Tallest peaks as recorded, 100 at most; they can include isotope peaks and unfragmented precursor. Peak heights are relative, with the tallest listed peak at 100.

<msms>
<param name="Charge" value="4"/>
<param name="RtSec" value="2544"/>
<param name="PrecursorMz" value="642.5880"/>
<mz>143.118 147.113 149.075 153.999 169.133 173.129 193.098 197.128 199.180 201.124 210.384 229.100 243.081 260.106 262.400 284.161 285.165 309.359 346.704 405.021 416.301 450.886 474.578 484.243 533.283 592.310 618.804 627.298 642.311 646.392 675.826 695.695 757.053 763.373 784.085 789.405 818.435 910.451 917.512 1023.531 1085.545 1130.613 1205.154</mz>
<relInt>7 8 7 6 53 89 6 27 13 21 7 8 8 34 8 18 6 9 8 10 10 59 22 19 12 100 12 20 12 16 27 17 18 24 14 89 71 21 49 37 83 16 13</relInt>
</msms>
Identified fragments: 147.11 = y(1), 416.30 = y(3), 646.39 = y(5), 818.44 = y(7), 917.51 = y(8), 1130.61 = y(10), 1085.55 = y(19) 2+, 757.05 = y(20) 3+, 789.41 = y(21) 3+, 592.31 = y(21) 4+, 201.12 = b(2), 173.13 = a(2), 169.13 = internal PV-CO, 197.13 = internal PV, 284.16 = internal PVS, 285.17 = internal PVS M+1
Matches:
1. SLPVSLSDSHYLHNVVGDTEIRK at M+1	0.90
Formula: C112H180N32O37
Backbone bonds with an ion: 9 of 22

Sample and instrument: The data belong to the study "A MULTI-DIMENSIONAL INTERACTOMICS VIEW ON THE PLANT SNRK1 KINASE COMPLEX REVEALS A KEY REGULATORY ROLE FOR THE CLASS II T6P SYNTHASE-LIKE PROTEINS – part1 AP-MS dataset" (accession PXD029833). The analysed material came from Arabidopsis thaliana. Digestion of the proteins employed trypsin.